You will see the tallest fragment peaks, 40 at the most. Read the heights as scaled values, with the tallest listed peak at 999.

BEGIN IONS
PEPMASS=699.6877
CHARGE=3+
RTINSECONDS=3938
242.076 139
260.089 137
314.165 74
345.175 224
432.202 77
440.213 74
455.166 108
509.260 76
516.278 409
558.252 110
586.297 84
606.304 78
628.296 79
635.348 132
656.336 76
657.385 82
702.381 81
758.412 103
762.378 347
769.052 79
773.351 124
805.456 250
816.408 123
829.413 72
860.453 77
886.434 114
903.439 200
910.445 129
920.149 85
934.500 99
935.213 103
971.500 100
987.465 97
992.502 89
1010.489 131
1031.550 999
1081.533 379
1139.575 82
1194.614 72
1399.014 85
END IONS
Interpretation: TVAGSSSAELLATFC(+57.02)DNILK (60%)
Interpreted peaks: y6 at 762.38, b10 at 903.44, y8 at 1010.49, y9 at 1081.53, y10 at 1194.61

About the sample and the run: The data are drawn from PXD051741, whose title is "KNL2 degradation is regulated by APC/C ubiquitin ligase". The material is from Arabidopsis thaliana. Conditions of this sample: extract: IgG bead affinity purification, in-gel tryptic digest. Proteins were subjected to digestion with trypsin. Acquisition instrument: maXis.